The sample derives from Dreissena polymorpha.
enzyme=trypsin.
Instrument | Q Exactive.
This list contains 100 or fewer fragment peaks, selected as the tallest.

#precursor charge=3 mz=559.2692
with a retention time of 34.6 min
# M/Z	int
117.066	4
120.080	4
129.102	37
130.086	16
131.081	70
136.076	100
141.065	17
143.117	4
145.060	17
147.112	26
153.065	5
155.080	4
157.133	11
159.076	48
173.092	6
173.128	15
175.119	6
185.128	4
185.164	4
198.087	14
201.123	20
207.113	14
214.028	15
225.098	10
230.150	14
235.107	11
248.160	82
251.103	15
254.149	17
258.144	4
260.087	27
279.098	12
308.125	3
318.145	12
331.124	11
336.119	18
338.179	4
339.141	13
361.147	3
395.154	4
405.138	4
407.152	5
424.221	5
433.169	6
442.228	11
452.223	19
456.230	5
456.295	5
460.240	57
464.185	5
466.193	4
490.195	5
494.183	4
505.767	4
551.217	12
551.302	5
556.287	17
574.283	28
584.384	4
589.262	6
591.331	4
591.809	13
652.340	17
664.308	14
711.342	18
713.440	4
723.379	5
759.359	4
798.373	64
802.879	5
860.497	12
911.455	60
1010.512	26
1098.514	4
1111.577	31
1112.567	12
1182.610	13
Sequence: ASGDYATVISHNPDTK
Confidence in the match: confident, 99%
Alternatives: none found
Molecular formula: C71H110N20O27
Monoisotopic mass: 1674.7849 Da
Intensity explained: 82%
Bond coverage: 13 of 15
Protein's organism: Dreissena polymorpha
Residues the ladder does not order: G3-D4, P13-D14
Peaks accounted for:
int SG-CO: 117.07
y1-H2O: 129.10
y1-NH3: 130.09
a2: 131.08
imm(Y): 136.08
b2-H2O: 141.07
int SG: 145.06
y1: 147.11
b2: 159.08
y3-H2O 2+: 173.09
int TV-CO: 173.13
b3-H2O: 198.09
int TV: 201.12
int YA-CO: 207.11
int SH: 225.10
y2-H2O: 230.15
int YA: 235.11
y2: 248.16
int DY-CO: 251.10
int SGD: 260.09
int DY: 279.10
b4: 331.12
int GDY: 336.12
int ISH: 338.18
int SHN: 339.14
int GDYA: 407.15
y4-H2O: 442.23
int ISHN: 452.22
y8 2+: 456.23
y4: 460.24
int HNPD: 464.19
a5: 466.19
b5: 494.18
y9 2+: 505.77
y10 2+: 556.29
y5: 574.28
y11 2+: 591.81
y6: 711.34
y14 2+: 759.36
y7: 798.37
y15 2+: 802.88
y8: 911.46
y9: 1010.51
y10: 1111.58
y11: 1182.61